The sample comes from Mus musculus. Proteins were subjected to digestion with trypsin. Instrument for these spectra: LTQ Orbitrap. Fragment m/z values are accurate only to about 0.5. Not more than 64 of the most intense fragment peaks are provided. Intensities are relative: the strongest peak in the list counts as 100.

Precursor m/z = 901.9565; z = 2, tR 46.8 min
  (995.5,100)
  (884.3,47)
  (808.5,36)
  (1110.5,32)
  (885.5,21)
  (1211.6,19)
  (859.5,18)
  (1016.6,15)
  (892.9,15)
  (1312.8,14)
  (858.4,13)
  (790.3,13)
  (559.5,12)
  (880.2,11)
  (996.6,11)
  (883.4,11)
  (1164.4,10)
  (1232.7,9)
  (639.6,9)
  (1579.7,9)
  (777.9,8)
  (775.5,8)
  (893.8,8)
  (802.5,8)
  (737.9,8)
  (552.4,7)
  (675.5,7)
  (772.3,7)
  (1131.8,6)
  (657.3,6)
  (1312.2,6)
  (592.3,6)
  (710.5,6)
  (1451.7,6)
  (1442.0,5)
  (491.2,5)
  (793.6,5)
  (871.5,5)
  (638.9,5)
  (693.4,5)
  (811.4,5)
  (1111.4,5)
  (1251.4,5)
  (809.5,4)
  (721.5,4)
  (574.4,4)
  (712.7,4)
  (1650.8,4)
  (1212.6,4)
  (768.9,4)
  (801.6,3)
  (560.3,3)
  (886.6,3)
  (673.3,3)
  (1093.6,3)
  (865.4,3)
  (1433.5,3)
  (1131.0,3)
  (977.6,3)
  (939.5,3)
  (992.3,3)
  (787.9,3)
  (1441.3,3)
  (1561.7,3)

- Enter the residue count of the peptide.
  It contains 17 residues.

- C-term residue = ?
  K, that is, lysine.

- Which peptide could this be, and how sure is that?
  TFIETTDPSTASSLQAK[Label:13C(6)] (99%)

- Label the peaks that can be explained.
  y5+ 552.4, y6+ 639.6, y7+ 710.5, y8+ 811.4, y10+ 995.5, y11+ 1110.5, y12+ 1211.6, y13+ 1312.8, y14++ 721.5, y15++ 777.9, b4+ 491.2, b5+ 592.3, b7+ 808.5, b9+ 992.3, b11+ 1164.4, b12+ 1251.4, b14+ 1451.7, b15+ 1579.7, b16+ 1650.8, y10-H2O+ 977.6, b5-H2O+ 574.4, b6-H2O+ 675.5, b7-H2O+ 790.3, b15-H2O+ 1561.7, precursor-H2O++ 892.9, b7+ isotope 809.5, y10+ isotope 996.6, y11+ isotope 1111.4, y12+ isotope 1212.6

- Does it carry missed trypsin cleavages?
  No missed cleavages.

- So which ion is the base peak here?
  m/z 995.5 is identified as y10+, representing the last 10 residues (PSTASSLQAK), charge 1+.